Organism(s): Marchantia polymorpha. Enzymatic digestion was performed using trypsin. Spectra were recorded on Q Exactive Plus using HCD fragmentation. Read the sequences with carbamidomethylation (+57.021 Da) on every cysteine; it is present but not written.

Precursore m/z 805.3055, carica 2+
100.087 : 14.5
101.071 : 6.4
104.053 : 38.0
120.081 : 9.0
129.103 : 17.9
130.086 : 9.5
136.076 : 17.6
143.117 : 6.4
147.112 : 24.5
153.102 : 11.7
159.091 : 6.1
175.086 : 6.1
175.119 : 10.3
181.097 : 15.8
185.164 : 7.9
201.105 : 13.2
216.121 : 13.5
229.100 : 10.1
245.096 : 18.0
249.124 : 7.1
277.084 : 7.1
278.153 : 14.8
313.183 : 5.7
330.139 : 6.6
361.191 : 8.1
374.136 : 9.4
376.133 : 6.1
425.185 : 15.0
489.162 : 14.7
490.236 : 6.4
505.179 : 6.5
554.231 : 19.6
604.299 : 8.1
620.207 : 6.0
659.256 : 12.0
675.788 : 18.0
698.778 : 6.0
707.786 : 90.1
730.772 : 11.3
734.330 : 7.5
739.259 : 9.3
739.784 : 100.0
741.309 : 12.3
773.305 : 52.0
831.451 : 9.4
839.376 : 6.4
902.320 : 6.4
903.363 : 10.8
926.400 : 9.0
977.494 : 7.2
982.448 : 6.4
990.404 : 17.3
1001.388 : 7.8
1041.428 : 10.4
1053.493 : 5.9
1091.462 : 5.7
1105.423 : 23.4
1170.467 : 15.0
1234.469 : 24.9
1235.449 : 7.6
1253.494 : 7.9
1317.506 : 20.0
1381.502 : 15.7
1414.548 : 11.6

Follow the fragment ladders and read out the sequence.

Charge 2+ and m/z 805.3055 put the neutral mass of the precursor at 1608.596 Da.

y series, C-terminal residue first, counted from water plus a proton (19.018):
y1 147.112: +128.094 = K
y2 278.153: +131.041 = M
y3 425.185: +147.032 = M(+15.99)
y4 554.231: +129.046 = E
y6 903.363: +349.132 = a gap that could be W + Y
y7 990.404: +87.041 = S
y8 1105.423: +115.019 = D
y9 1234.469: +129.046 = E
y10 1381.502: +147.033 = M(+15.99)
Difference between MH+ and the last y ion: 228.10 = a gap that could be D + L/I, or E + V, or M + P, or N + N

b-ion ladder, read starting at the N-terminus, from a single proton (1.007):
b2 229.100: +228.093 = a gap that could be D + L/I, or E + V, or M + P, or N + N
b3 376.133: +147.033 = M(+15.99)
b4 505.179: +129.046 = E
b5 620.207: +115.028 = D

Reading, N- to C-terminus: [gap 228.093]M[Oxidation]EDS[gap 349.132]EM[Oxidation]MK (unresolved stretches are given as masses).

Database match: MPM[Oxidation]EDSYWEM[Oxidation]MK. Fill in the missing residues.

228.093 Da is MP, whose residues add up to 228.093.
349.132 Da is YW, whose residues add up to 349.143.
Total: 1608.597 Da calculated, 1608.596 Da from the precursor.

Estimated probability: 0.95
Close rivals: MPM[Oxidation]EDSYWEMM[Oxidation]K (0.05)
Ions assigned (first sequence): 104.053 -> imm M, 129.103 -> y1-H2O, 130.086 -> y1-NH3, 136.076 -> imm Y, 147.112 -> y1, 159.091 -> imm W, 201.105 -> a2, 229.100 -> b2, 245.096 -> PM[Oxidation] internal, 277.084 -> M[Oxidation]E internal, 278.153 -> y2, 361.191 -> y3-CH4SO, 374.136 -> PM[Oxidation]E internal, 376.133 -> b3, 425.185 -> y3, 489.162 -> PM[Oxidation]ED internal, 505.179 -> b4, 554.231 -> y4, 620.207 -> b5, 707.786 -> y11-CH4SO^2, 730.772 -> y11-H2O^2, 739.259 -> PM[Oxidation]EDSY internal, 739.784 -> y11^2, 773.305 -> p-CH4SO^2, 839.376 -> y6-CH4SO, 903.363 -> y6, 926.400 -> y7-CH4SO, 990.404 -> y7, 1041.428 -> y8-CH4SO, 1105.423 -> y8, 1170.467 -> y9-CH4SO, 1234.469 -> y9, 1317.506 -> y10-CH4SO, 1381.502 -> y10